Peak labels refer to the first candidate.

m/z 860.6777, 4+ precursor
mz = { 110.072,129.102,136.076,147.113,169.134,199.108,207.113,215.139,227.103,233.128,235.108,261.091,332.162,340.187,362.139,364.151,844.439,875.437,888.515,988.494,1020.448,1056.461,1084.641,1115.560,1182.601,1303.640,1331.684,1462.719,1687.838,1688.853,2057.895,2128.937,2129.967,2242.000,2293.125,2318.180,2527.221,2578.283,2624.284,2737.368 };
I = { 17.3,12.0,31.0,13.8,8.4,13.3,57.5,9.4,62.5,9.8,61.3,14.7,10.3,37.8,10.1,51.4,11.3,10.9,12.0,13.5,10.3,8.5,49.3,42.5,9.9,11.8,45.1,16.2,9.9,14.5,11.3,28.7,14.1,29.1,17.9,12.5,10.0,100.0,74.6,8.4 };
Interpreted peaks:
147.113	y(1) +K
844.439	y(14) 2+
2293.125	y(19)
1182.601	y(20) 2+ +A
2527.221	y(21) +Y
2624.284	y(22) +P
875.437	y(22) 3+
2737.368	y(23) +L
988.494	y(25) 3+ +PE
235.108	b(2) +AY
364.151	b(3) +E
129.102	y(1)-H2O
1303.640	y(22)-H2O 2+
207.113	a(2)
199.108	int PE-CO
215.139	int TI
227.103	int PE
332.162	int PYA
340.187	int ELP
362.139	int ETM
110.072	immonium H
136.076	immonium Y
Shortlist:
* AYELPELPYAYDALE(+14.02)PHIDKETMTIHHTK - very low, 20%
* AYELPELPYAYD(+14.02)ALEPHIDKETMTIHHTK - very low, 10%

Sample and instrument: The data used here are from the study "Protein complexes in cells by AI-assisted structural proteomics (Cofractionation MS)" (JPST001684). Sample organism: Bacillus subtilis subsp. subtilis str. 168. Sample conditions: strain: 168. Proteins were proteolysed with trypsin. The peptides were measured on Q Exactive.